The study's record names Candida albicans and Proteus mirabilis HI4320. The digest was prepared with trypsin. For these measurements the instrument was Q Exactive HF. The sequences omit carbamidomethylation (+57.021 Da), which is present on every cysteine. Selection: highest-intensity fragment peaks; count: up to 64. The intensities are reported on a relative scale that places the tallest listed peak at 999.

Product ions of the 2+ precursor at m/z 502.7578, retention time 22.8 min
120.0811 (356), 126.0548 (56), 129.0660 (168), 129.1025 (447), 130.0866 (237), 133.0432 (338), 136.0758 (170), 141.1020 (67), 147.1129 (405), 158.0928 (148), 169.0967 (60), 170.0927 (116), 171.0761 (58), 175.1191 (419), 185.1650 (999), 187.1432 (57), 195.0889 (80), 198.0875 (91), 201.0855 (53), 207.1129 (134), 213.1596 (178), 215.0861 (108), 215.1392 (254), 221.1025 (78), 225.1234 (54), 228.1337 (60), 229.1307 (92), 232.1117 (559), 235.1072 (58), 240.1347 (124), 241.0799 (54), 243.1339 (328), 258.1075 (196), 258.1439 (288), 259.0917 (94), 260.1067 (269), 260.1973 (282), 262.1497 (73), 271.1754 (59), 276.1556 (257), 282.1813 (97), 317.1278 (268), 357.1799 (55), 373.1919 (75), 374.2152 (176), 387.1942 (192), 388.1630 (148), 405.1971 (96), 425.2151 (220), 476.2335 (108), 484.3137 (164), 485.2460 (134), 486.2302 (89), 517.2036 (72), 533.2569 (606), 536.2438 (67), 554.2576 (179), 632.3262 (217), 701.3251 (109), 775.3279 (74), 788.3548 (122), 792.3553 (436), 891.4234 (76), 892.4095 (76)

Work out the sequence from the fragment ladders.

With m/z 502.7578 and charge 2+, the precursor has a neutral mass of 1003.501 Da.

From a start of water plus a proton (19.018), the y ions read from the C-terminal end:
y1 147.1129: +128.0951 = K
y2 276.1556: +129.0427 = E
y3 405.1971: +129.0415 = E
y4 476.2335: +71.0364 = A
y5 533.2569: +57.0234 = G
y6 632.3262: +99.0693 = V
y7 792.3553: +160.0291 = C(+57.02)
y8 891.4234: +99.0681 = V
Taking the last y ion from MH+ leaves 113.08 = L/I

Here is the b series, read from the N-terminus and starting from a proton (1.007):
b2 213.1596: +212.1523 = maybe L/I + V; order not shown
b3 373.1919: +160.0323 = C(+57.02)

The match is the peptide LVCVGAEEK. Its calculated mass is 1003.501 Da. The ladders do not distinguish L from I.

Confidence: firm
Interpreted peaks:
  129.1025 y1-H2O
  130.0866 y1-NH3
  133.0432 Imm-C(cam)
  147.1129 y1
  185.1650 a2
  213.1596 b2
  228.1337 internal VGA
  258.1075 internal GAE
  258.1439 y2-H2O
  276.1556 y2
  317.1278 internal CVG
  357.1799 internal VGAE
  373.1919 b3
  388.1630 internal CVGA
  405.1971 y3
  476.2335 y4
  533.2569 y5
  632.3262 y6
  775.3279 y7-NH3
  792.3553 y7
  891.4234 y8